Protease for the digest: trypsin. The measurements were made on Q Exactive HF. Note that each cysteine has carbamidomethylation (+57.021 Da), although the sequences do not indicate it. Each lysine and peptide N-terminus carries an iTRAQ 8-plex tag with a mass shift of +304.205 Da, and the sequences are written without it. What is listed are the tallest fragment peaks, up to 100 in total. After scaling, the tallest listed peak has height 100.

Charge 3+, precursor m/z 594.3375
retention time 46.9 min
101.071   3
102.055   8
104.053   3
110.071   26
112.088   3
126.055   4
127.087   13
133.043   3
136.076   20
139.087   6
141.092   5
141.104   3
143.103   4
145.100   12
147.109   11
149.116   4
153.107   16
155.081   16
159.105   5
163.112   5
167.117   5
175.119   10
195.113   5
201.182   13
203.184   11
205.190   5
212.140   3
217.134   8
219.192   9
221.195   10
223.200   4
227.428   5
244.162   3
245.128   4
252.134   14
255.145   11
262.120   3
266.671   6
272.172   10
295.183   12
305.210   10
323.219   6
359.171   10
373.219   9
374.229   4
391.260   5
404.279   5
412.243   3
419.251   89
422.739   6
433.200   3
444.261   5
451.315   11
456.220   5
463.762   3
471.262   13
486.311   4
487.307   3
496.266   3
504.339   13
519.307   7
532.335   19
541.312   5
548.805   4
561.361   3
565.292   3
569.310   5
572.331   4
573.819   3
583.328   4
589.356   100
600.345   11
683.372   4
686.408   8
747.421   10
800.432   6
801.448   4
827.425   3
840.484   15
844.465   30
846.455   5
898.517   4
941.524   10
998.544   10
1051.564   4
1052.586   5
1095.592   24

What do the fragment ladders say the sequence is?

The 3+ precursor ion, m/z 594.3375, has neutral mass 1779.991 Da.

y series, reading in from the C-terminus, initial value water plus a proton (19.018):
y1 175.119: +156.101 = R
y2 272.172: +97.053 = P
y3 373.219: +101.047 = T
y4 486.311: +113.092 = L/I
y5 600.345: +114.034 = N
y6 747.421: +147.076 = F
y7 844.465: +97.044 = P
y8 941.524: +97.059 = P
y9 998.544: +57.020 = G
y10 1095.592: +97.048 = P
Beyond the last y ion, up to the whole peptide (MH+): 685.41 = residues left unassigned

b-ion ladder, read starting at the N-terminus, from a single proton (1.007):
b1 419.251: +418.244 = N with the terminal +304.21
b2 532.335: +113.084 = L/I
b3 589.356: +57.021 = G
b4 686.408: +97.052 = P
b6 840.484: +154.076 = tentatively G + P, order unknown

Peptide: NLGPPGPPFNITPR | calculated mass: 1779.994 Da. Caveat: nothing in these steps tells L from I.

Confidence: almost certain
Peak labels:
| m/z | ion |
|---|---|
| 112.088 | immonium R-NH3 |
| 127.087 | internal GP-CO |
| 155.081 | internal GP |
| 167.117 | internal PP-CO |
| 175.119 | y1 |
| 195.113 | internal PP |
| 217.134 | internal PF-CO |
| 245.128 | internal PF |
| 252.134 | internal GPP |
| 255.145 | y2-NH3 |
| 262.120 | internal FN |
| 272.172 | y2 |
| 305.210 | whole tag |
| 359.171 | internal PFN |
| 373.219 | y3 |
| 391.260 | a1 |
| 419.251 | b1 |
| 422.739 | y7 2+ |
| 456.220 | internal PPFN |
| 471.262 | y8 2+ |
| 486.311 | y4 |
| 504.339 | a2 |
| 532.335 | b2 |
| 561.361 | a3 |
| 569.310 | internal PPFNI |
| 572.331 | b3-NH3 |
| 583.328 | y5-NH3 |
| 589.356 | b3 |
| 600.345 | y5 |
| 686.408 | b4 |
| 747.421 | y6 |
| 827.425 | y7-NH3 |
| 840.484 | b6 |
| 844.465 | y7 |
| 941.524 | y8 |
| 998.544 | y9 |
| 1095.592 | y10 |